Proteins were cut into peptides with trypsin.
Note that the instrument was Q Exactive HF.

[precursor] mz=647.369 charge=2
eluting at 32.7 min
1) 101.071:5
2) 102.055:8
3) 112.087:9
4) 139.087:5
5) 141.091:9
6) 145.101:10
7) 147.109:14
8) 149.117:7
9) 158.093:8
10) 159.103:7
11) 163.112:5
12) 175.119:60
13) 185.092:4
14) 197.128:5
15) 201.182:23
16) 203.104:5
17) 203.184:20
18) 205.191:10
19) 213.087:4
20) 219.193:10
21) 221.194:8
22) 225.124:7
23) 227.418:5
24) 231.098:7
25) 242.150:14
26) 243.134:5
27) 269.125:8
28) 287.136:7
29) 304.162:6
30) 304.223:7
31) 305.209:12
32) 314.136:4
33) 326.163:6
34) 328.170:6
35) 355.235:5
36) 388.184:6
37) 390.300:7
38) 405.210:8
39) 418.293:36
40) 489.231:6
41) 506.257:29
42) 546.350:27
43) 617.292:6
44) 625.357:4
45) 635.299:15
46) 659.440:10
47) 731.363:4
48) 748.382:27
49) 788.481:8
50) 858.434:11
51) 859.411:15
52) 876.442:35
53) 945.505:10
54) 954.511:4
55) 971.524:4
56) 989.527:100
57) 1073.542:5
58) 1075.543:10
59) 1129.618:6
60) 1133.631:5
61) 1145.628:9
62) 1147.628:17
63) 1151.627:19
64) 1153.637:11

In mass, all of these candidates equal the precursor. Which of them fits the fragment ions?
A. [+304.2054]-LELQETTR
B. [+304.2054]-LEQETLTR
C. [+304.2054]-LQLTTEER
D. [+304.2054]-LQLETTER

D, that is, [+304.2054]-LQLETTER. Looking at matched b and y ions, we get 5 for A, 3 for B, 8 for C and 11 for D.

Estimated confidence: very strong
Labelled peaks: 175.119 (y1) | 304.162 (y2) | 405.210 (y3) | 506.257 (y4) | 635.299 (y5) | 748.382 (y6) | 876.442 (y7) | 418.293 (b1) | 546.350 (b2) | 659.440 (b3) | 788.481 (b4) | 158.093 (y1-17) | 287.136 (y2-17) | 388.184 (y3-17) | 489.231 (y4-17) | 617.292 (y5-18) | 731.363 (y6-17) | 858.434 (y7-18) | 859.411 (y7-17) | 390.300 (a1) | 185.092 (TT-18 internal) | 203.104 (TT internal) | 213.087 (ET-18 internal) | 225.124 (LE-18 internal) | 231.098 (ET internal) | 242.150 (QL internal) | 243.134 (LE internal) | 101.071 (Imm-Q) | 102.055 (Imm-E) | 112.087 (Imm-R-17)